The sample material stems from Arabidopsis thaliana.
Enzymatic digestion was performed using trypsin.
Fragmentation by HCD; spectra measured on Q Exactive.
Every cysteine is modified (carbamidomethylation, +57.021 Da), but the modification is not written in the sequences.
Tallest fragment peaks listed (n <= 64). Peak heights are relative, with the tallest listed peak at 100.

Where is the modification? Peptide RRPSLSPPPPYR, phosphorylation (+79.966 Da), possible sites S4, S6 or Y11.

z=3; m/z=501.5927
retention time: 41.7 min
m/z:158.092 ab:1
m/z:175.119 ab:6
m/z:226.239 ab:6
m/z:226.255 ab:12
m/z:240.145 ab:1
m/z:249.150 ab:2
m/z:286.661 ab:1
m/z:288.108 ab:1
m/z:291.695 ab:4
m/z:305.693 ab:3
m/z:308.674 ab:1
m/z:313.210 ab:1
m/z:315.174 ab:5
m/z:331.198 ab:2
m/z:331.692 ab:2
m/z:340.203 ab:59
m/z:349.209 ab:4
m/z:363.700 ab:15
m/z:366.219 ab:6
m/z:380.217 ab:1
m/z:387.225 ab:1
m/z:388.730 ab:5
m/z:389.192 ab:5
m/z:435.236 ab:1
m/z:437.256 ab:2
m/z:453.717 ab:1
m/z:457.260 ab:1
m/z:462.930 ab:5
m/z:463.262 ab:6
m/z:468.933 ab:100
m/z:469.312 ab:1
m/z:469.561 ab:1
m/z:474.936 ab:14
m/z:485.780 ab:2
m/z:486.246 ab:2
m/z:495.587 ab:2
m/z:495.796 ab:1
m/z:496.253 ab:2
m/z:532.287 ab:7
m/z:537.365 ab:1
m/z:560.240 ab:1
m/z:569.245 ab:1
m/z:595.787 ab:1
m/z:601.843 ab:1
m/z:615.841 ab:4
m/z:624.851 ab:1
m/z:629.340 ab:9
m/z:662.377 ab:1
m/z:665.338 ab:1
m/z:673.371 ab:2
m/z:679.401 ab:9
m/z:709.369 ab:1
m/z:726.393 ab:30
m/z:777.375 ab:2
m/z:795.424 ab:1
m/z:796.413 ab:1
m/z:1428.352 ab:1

A fit to b4++ at 249.150 and b5++ at 305.693 is obtained with S6 and not with S4. The ion evidence from y6++ at 363.700, y5 at 629.340 and y6 at 726.393 matches a modified S6 and not a modification on Y11. It sits on S6: RRPSLS(+79.97)PPPPYR.

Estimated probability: 0.90
Competing matches: RRPS(+79.97)LSPPPPYR (0.10)
Assigned peaks, assuming the first:
ion	m/z
y1-NH3	158.092
y1	175.119
b4-H2O++	240.145
b4++	249.150
b5++	305.693
b2	313.210
y5++	315.174
b6-H3PO4++	340.203
y6++	363.700
b7-H3PO4++	388.730
b6++	389.192
y3	435.236
b8-H3PO4++	437.256
prec-H3PO4+++	468.933
b9-H3PO4++	485.780
b8++	486.246
prec-H2O+++	495.587
y4	532.287
y10++	595.787
b11-H3PO4++	615.841
y11-H3PO4++	624.851
y5	629.340
b6-H3PO4	679.401
y6-NH3	709.369
y6	726.393
b6	777.375